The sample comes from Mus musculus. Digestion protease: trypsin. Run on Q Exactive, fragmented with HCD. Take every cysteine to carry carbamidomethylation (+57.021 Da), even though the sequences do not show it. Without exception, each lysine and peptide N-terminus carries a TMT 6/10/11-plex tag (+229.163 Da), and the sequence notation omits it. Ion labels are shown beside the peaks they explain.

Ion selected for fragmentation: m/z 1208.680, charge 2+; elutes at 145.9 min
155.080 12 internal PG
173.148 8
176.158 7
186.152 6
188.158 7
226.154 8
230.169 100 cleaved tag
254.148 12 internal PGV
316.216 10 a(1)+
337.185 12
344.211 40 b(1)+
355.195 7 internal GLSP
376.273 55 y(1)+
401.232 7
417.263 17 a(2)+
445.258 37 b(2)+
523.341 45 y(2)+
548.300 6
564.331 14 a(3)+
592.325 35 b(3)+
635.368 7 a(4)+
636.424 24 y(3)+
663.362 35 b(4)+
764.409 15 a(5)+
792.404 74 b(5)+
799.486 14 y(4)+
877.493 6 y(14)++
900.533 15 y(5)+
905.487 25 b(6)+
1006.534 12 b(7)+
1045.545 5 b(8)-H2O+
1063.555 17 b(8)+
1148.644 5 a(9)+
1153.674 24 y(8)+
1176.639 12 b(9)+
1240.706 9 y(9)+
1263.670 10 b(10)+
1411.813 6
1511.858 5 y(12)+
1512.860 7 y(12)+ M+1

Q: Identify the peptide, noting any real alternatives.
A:
- NTFAEITGLSPGVTYLFK, high

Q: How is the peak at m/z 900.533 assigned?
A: The peak at m/z 900.533 is assigned to y(5)+, which represents the last 5 residues (TYLFK), charge 1+.

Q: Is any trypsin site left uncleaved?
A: None present.

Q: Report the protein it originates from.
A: Fibronectin (Fn1, P11276), residues 958 to 975.